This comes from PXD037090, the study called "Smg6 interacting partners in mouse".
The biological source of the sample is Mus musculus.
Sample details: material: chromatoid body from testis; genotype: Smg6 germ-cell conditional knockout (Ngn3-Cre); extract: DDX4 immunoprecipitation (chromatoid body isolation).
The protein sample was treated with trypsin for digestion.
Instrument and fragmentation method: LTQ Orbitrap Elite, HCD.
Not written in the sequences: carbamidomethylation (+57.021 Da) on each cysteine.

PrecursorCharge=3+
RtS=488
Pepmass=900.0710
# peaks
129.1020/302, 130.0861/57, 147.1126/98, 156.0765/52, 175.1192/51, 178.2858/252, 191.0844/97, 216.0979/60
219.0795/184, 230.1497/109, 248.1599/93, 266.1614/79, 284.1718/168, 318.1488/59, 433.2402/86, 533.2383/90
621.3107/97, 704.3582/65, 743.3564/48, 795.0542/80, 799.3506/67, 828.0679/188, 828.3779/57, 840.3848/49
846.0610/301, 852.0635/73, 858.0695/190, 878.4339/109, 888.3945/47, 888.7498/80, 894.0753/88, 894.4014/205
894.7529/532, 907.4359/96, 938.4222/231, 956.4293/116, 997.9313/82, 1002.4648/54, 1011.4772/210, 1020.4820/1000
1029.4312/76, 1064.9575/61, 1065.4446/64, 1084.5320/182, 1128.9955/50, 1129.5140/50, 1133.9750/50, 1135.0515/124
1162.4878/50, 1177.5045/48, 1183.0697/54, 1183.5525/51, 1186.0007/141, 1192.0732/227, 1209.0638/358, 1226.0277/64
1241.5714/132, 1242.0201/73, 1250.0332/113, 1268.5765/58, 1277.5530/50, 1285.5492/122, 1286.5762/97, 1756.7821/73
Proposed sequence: KAQGGQASEEGADRN[Ammonia-loss]GGPGEDAAEGQTK
Confidence: 30%
Other possibilities: none of these, 70%
Peaks accounted for: 129.10 y1-H2O | 130.09 y1-NH3 | 147.11 y1 | 230.15 y2-H2O | 248.16 y2 | 433.24 y4 | 704.36 y7 | 828.38 y17++ | 840.38 b9-NH3 | 894.08 parent-H2O+++ | 894.40 parent-NH3+++ | 997.93 b21++ | 1029.43 y21++ | 1064.96 y22++ | 1129.00 y23++ | 1177.50 y25-NH3++ | 1186.00 y25++ | 1226.03 b26++ | 1250.03 y26++ | 1285.55 y27++